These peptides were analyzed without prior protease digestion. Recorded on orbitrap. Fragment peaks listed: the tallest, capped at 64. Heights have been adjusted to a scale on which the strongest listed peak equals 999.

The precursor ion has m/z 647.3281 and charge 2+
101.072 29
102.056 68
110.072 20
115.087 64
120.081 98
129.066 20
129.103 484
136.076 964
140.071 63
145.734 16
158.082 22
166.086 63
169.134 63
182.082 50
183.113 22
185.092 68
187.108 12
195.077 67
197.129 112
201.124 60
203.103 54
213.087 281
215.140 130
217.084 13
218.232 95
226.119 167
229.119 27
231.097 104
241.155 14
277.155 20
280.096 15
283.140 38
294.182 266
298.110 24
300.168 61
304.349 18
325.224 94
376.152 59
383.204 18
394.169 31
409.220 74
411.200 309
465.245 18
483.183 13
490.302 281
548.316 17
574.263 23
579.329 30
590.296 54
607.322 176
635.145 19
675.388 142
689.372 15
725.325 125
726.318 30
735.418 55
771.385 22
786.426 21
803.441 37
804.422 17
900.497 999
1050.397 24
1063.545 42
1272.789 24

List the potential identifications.
#1 ETYPQGQPVKF	0.99

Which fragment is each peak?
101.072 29 Q immonium
102.056 68 a1
110.072 20 ?
115.087 64 ?
120.081 98 F immonium
129.066 20 ?
129.103 484 ?
136.076 964 Y immonium
140.071 63 ?
145.734 16 ?
158.082 22 ?
166.086 63 y1
169.134 63 PV-CO internal
182.082 50 ?
183.113 22 ?
185.092 68 ?
187.108 12 ?
195.077 67 ?
197.129 112 PV internal
201.124 60 ?
203.103 54 a2
213.087 281 b2-H2O
215.140 130 ?
217.084 13 ?
218.232 95 ?
226.119 167 PQ internal
229.119 27 ?
231.097 104 b2
241.155 14 ?
277.155 20 y2-NH3
280.096 15 ?
283.140 38 PQG internal
294.182 266 y2
298.110 24 ?
300.168 61 ?
304.349 18 ?
325.224 94 PVK internal
376.152 59 b3-H2O
383.204 18 ?
394.169 31 ?
409.220 74 ?
411.200 309 PQGQ internal
465.245 18 ?
483.183 13 ?
490.302 281 y4
548.316 17 ?
574.263 23 ?
579.329 30 ?
590.296 54 ?
607.322 176 PQGQPV internal
635.145 19 ?
675.388 142 y6
689.372 15 ?
725.325 125 ?
726.318 30 ?
735.418 55 ?
771.385 22 ?
786.426 21 y7-NH3
803.441 37 y7
804.422 17 ?
900.497 999 y8
1050.397 24 ?
1063.545 42 y9
1272.789 24 ?

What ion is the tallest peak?
At m/z 900.497: y8, corresponding to the last 8 residues (PQGQPVKF), charge 1+.

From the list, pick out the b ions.
b2.

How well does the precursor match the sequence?
The error is +1.2 ppm, given a calculated m/z of 647.3273.